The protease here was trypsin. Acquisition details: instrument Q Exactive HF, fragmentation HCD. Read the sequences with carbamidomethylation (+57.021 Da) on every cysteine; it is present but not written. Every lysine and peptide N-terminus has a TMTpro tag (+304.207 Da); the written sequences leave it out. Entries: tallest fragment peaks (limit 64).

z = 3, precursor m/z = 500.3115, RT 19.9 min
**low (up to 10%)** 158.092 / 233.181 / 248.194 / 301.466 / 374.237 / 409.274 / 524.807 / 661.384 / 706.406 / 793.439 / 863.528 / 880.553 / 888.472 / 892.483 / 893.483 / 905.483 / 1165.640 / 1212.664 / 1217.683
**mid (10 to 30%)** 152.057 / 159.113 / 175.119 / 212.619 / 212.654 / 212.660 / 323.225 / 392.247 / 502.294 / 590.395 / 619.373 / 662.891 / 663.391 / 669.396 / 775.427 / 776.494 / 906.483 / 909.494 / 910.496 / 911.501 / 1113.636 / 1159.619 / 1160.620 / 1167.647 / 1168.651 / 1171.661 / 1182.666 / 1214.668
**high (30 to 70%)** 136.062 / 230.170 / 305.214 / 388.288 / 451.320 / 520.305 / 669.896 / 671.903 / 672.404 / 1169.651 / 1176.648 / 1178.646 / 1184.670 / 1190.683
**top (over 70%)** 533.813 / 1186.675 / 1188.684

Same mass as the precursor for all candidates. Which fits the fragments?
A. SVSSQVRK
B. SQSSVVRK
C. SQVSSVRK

Answer: C
b and y ions matched to peaks: 4 for A, 5 for B and 8 for C.

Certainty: near certain
What each peak is:
* 451.320 = y1+
* 880.553 = y5+
* 392.247 = b1+
* 520.305 = b2+
* 619.373 = b3+
* 706.406 = b4+
* 793.439 = b5+
* 524.807 = b7++
* 590.395 = y2-NH3+
* 776.494 = y4-NH3+
* 863.528 = y5-NH3+
* 502.294 = b2-H2O+
* 775.427 = b5-H2O+
* 305.214 = cleaved tag